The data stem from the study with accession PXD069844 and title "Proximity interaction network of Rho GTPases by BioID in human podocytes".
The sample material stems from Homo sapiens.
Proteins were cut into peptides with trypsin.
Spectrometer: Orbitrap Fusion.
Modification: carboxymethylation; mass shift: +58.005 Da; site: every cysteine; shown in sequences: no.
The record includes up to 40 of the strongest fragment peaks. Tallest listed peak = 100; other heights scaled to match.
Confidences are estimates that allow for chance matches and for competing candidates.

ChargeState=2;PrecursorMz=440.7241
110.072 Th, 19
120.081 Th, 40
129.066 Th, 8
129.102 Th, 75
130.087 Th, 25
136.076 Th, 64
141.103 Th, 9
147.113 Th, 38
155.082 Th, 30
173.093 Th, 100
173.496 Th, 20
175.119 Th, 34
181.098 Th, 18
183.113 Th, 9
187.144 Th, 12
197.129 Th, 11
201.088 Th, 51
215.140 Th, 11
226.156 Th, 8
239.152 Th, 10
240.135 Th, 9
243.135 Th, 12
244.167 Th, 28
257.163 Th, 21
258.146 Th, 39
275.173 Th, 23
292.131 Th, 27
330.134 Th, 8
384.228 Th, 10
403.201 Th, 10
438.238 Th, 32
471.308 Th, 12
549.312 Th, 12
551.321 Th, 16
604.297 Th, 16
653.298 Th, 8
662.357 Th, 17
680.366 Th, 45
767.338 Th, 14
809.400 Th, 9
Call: AEELYQK
Reliability: 99%
Other contenders: -
Mods: none
Chemical formula: C39H61N9O14
Theoretical neutral mass: 879.4338 Da
Precursor mass error: -0.2 ppm
Explained intensity: 64%
Observed mass: 879.434 Da
Order taken from the database: none
Labelled peaks:
147.113	y1
275.173	y2
438.238	y3
551.321	y4
680.366	y5
809.400	y6
201.088	b2
330.134	b3
129.102	y1-H2O
130.087	y1-NH3
257.163	y2-H2O
258.146	y2-NH3
662.357	y5-H2O
173.093	a2
215.140	int. EL-CO
243.135	int. EL
292.131	int. YQ
136.076	immonium Y